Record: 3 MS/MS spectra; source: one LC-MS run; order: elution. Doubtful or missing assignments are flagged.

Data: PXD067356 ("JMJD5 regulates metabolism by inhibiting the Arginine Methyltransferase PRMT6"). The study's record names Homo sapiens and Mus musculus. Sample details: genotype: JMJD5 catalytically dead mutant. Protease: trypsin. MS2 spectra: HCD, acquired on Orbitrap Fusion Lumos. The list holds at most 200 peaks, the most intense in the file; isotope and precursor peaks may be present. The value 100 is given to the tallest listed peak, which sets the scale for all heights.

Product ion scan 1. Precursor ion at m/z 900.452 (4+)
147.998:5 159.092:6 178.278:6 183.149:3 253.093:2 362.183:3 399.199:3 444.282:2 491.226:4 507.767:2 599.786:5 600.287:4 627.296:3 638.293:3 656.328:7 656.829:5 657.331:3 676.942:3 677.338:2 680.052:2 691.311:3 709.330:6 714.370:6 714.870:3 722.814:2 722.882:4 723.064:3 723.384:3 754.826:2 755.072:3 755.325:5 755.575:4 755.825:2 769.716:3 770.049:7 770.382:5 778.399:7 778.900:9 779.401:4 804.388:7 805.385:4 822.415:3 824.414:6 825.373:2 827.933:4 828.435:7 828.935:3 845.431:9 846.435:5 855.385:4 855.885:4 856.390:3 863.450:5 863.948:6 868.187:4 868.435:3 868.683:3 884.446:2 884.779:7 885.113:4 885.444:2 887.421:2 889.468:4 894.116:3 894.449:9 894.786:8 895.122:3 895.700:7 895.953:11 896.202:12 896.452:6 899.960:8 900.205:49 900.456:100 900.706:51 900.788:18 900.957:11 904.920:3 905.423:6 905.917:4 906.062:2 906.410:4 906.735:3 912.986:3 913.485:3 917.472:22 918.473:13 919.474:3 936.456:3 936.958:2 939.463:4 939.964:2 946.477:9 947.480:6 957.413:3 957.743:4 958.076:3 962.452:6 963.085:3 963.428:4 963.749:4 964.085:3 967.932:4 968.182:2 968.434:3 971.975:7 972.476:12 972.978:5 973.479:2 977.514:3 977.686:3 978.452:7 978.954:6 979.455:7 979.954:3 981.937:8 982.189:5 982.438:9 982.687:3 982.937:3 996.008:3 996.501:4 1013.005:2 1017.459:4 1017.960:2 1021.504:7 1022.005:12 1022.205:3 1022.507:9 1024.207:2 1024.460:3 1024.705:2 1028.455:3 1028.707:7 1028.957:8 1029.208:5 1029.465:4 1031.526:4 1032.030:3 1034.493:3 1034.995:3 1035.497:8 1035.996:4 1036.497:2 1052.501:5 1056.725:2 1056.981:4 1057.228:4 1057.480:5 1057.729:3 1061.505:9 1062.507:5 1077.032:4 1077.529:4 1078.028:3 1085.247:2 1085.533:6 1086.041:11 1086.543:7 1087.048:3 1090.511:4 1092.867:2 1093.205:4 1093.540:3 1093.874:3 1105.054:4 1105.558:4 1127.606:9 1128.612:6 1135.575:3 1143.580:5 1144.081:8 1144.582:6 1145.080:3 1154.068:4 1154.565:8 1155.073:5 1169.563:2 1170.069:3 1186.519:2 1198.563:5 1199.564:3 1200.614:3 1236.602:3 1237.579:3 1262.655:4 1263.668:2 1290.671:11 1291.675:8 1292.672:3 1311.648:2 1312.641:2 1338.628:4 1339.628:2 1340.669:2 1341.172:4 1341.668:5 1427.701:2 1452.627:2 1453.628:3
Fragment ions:
ion	m/z
internal HD	253.093
b8++	507.767
y10++	599.786
y10++ 13C	600.287
y11++	656.328
y11++ 13C	656.829
y11++ 13C2	657.331
b5+	691.311
b11++	714.370
b11++ 13C	714.870
y20+++	770.049
y20+++ 13C	770.382
b12++	778.399
b12++ 13C	778.900
b12++ 13C2	779.401
b6+	804.388
b6+ 13C	805.385
b13++	827.933
b13++ 13C	828.435
b13++ 13C2	828.935
y7+	845.431
y7+ 13C	846.435
b14++	863.450
b14++ 13C	863.948
b22+++	884.779
b22+++ 13C	885.113
b22+++ 13C2	885.444
y15++	887.421
y23+++	894.449
y23+++ 13C	894.786
y23+++ 13C2	895.122
precursor-H2O++++	895.700
precursor-NH3++++	895.953
precursor-NH3++++ 13C	896.202
precursor-NH3++++ 13C2	896.452
precursor++++	900.205
precursor++++ 13C	900.456
precursor++++ 13C2	900.706
precursor++++ 13C3	900.957
b15++	912.986
b15++ 13C	913.485
b7+	917.472
b7+ 13C	918.473
b7+ 13C2	919.474
y8+	946.477
y8+ 13C	947.480
y17++	972.476
y17++ 13C	972.978
y17++ 13C2	973.479
b16++	977.514
y18-H2O++	1013.005
y18++	1022.005
y18++ 13C	1022.507
y9+	1061.505
y9+ 13C	1062.507
y19-H2O++	1077.032
y19-H2O++ 13C	1077.529
y19-H2O++ 13C2	1078.028
y19++	1086.041
y19++ 13C	1086.543
y19++ 13C2	1087.048
b9+	1127.606
b9+ 13C	1128.612
b19-NH3++	1135.575
y20++	1154.565
y20++ 13C	1155.073
y10+	1198.563
y10+ 13C	1199.564
b20++	1200.614
b10+	1290.671
b10+ 13C	1291.675
b10+ 13C2	1292.672
y11+	1311.648
y11+ 13C	1312.641
y23++	1341.172
y23++ 13C	1341.668
Likeliest peptide: EREEFLIPIYHQVAVQ(+0.98)FADLHDTPGRMQEK as its M+1 isotope
Match probability: 65%
Lower-ranked matches: EREEFLIPIYHQVAVQFADLHDTPGRMQEK as its M+2 isotope, probability 20%
Deamidation and a 13C precursor both add about 1 Da.
Neutral mass: 3597.779 Da (M+1 peak)

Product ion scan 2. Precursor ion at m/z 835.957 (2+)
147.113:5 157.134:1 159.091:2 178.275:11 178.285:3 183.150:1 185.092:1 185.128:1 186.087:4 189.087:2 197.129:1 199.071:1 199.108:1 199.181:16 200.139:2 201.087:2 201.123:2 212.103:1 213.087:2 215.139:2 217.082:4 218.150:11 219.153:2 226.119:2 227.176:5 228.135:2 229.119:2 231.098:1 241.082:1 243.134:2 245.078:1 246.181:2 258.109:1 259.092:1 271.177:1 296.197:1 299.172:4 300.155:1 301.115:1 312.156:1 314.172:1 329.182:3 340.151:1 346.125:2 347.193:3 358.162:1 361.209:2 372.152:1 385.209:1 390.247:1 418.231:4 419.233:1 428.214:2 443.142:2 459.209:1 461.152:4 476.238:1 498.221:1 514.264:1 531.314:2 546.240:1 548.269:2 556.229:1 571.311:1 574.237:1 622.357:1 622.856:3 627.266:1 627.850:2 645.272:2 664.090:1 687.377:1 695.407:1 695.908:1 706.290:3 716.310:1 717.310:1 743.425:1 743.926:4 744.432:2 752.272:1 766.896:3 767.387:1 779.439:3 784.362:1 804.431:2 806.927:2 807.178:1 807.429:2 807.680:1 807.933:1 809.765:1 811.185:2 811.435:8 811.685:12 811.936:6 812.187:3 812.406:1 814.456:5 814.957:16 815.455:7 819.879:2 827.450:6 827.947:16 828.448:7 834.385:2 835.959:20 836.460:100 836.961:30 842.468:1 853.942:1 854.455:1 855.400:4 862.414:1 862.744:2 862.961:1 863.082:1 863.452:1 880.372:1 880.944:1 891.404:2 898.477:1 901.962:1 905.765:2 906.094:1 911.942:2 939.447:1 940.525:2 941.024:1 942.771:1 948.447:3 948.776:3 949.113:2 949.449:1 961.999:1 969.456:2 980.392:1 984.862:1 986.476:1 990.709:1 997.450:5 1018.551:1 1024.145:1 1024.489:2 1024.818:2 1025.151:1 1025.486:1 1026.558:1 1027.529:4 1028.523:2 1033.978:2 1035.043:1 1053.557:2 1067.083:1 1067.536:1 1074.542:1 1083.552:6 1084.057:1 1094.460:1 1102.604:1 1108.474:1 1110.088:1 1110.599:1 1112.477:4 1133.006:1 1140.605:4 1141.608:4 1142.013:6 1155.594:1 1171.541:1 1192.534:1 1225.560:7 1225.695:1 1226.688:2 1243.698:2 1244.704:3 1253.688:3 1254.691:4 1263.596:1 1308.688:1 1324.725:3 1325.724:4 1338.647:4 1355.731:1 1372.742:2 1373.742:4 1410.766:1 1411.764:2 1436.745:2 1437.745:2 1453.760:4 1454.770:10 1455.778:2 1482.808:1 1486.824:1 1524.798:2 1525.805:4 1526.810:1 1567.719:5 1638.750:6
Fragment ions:
ion	m/z
y1+	147.113
b2+	186.087
y2-H2O+	200.139
y2-NH3+	201.123
y2+	218.150
y2+ 13C	219.153
a3+	271.177
b3+	299.172
internal ALE	314.172
y3-H2O+	329.182
y3+	347.193
internal LAEA	385.209
y4+	418.231
y4+ 13C	419.233
b4+	428.214
b9++	514.264
y5+	531.314
y11++	622.357
y13++	743.425
precursor-NH3++	827.450
precursor++	835.959
b8+	898.477
b10+	1140.605
b10+ 13C	1141.608
y11-H2O+	1225.695
y11+	1243.698
y11+ 13C	1244.704
b11+	1253.688
b11+ 13C	1254.691
b12+	1324.725
b12+ 13C	1325.724
y12-NH3+	1355.731
y12+	1372.742
b13-NH3+	1436.745
b13-NH3+ 13C	1437.745
b13+	1453.760
b14+	1524.798
Likeliest peptide: (+43.01)-AALESQVRELLAEAK
Match probability: 85%
Lower-ranked matches: none found
Molecular formula: C71H123N21O25; Matched intensity: 19%; Bonds covered: 10 of 14; Neutral mass: 1669.899 Da

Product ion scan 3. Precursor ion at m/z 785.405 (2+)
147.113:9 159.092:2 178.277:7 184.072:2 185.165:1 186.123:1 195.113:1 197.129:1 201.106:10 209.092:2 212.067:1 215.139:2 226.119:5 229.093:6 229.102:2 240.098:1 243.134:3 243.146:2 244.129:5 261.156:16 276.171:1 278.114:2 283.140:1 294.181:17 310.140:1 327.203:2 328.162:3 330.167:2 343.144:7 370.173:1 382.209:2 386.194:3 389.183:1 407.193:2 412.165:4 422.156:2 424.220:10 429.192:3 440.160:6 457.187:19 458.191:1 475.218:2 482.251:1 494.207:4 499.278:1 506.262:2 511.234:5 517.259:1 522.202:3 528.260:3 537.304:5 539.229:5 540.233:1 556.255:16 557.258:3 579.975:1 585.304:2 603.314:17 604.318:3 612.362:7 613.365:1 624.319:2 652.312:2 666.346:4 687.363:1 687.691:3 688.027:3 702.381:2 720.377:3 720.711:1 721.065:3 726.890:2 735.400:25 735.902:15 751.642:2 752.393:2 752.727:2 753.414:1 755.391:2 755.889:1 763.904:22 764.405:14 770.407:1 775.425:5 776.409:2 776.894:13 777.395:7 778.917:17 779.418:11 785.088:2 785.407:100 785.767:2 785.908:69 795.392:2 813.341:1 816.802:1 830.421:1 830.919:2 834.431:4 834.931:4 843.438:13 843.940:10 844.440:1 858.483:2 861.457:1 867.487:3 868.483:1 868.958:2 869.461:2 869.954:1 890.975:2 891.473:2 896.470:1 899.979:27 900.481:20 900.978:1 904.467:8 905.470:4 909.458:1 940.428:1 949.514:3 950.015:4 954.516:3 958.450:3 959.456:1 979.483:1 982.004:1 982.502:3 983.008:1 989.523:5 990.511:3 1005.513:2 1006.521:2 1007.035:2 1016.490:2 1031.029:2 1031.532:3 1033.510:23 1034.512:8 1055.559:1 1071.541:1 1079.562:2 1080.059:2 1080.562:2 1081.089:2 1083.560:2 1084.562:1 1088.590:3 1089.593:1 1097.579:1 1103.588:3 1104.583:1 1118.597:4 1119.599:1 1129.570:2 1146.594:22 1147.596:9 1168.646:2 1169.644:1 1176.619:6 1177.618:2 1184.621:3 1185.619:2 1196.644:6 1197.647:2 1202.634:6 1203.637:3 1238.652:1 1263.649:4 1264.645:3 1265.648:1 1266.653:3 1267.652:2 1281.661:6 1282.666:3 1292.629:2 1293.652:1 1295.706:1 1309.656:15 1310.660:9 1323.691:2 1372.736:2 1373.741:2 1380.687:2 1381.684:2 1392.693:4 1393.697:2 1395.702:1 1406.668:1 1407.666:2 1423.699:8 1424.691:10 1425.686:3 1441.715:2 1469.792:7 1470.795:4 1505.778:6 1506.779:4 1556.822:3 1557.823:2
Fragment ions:
ion	m/z
y1+	147.113
imm W	159.092
y2-H2O+	243.146
y2-NH3+	244.129
y2+	261.156
b2+	386.194
y3-NH3+	407.193
internal YEE	422.156
y3+	424.220
b3-NH3+	482.251
b3+	499.278
b7++	517.259
y4+	537.304
b4+	612.362
b4+ 13C	613.365
y5+	666.346
b5+	775.425
precursor-NH3++	776.894
precursor-NH3++ 13C	777.395
precursor++	785.407
precursor++ 13C	785.908
y6+	795.392
b6+	904.467
b6+ 13C	905.470
y7+	958.450
y7+ 13C	959.456
a7+	1005.513
a7+ 13C	1006.521
b7-NH3+	1016.490
b7+	1033.510
b7+ 13C	1034.512
y8+	1071.541
a8+	1118.597
a8+ 13C	1119.599
b8-NH3+	1129.570
b8+	1146.594
b8+ 13C	1147.596
y9+	1184.621
y9+ 13C	1185.619
a9+	1281.661
a9+ 13C	1282.666
b9-NH3+	1292.629
b9+	1309.656
b9+ 13C	1310.660
y10-NH3+	1323.691
a10+	1395.702
b10-NH3+	1406.668
b10-NH3+ 13C	1407.666
b10+	1423.699
b10+ 13C	1424.691
b10+ 13C2	1425.686
Likeliest peptide: (+43.01)-WRLLYEELYNK
Match probability: 70%
Lower-ranked matches: none found
Neutral mass: 1568.795 Da